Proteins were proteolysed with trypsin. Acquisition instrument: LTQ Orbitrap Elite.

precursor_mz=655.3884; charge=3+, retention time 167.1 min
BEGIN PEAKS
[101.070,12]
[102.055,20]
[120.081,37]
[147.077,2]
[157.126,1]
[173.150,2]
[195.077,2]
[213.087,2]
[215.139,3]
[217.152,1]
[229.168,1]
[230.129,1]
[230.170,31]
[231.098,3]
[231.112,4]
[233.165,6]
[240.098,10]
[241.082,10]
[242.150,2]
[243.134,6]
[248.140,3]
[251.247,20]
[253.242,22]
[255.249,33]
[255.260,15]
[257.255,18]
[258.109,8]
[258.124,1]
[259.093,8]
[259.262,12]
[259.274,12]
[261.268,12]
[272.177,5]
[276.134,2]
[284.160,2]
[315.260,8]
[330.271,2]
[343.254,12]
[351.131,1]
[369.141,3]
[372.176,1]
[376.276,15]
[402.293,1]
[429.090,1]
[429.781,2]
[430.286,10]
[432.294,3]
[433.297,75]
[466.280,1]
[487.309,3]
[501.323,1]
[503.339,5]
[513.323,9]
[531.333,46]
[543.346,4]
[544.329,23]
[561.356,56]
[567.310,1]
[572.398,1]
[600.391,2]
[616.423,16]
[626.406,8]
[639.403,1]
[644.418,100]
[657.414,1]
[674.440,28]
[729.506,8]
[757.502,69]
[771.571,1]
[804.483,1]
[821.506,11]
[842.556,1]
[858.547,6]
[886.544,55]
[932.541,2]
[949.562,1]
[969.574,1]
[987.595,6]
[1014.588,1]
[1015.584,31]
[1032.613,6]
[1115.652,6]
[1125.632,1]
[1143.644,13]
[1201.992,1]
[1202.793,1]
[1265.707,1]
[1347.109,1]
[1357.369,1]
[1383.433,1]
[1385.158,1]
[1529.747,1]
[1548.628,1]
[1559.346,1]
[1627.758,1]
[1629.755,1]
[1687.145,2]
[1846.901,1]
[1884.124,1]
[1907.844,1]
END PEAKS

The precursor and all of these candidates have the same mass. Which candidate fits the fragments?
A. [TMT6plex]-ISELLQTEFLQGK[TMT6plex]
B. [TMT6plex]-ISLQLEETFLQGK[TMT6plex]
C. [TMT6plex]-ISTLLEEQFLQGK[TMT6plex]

Candidate C, [TMT6plex]-ISTLLEEQFLQGK[TMT6plex].

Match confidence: secure
Fragment annotation: 644.418 -> b4; 433.297 -> y2; 757.502 -> b5; 561.356 -> y3; 886.544 -> b6; 531.333 -> b3; 120.081 -> immonium F; 230.170 -> intact tag; 1015.584 -> b7; 674.440 -> y4; 544.329 -> y3-17; 102.055 -> immonium E; 616.423 -> a4; 376.276 -> y1; 1143.644 -> b8; 343.254 -> b1; 101.070 -> immonium Q; 821.506 -> y5; 241.082 -> EE-18 internal; 430.286 -> b2; 240.098 -> EQ-18 internal; 513.323 -> b3-18; 729.506 -> a5; 626.406 -> b4-18; 258.109 -> EQ internal; 259.093 -> EE internal; 315.260 -> a1; 1115.652 -> a8; 987.595 -> a7; 243.134 -> LE internal; 858.547 -> a6; 503.339 -> a3; 543.346 -> y3-18; 231.098 -> EE-28 internal; 215.139 -> TL internal; 248.140 -> QF-28 internal; 932.541 -> y6-17; 242.150 -> LQ internal; 276.134 -> QF internal; 402.293 -> a2; 217.152 -> y2^2; 657.414 -> y4-17; 372.176 -> LEE internal; 1125.632 -> b8-18; 804.483 -> y5-17; 949.562 -> y6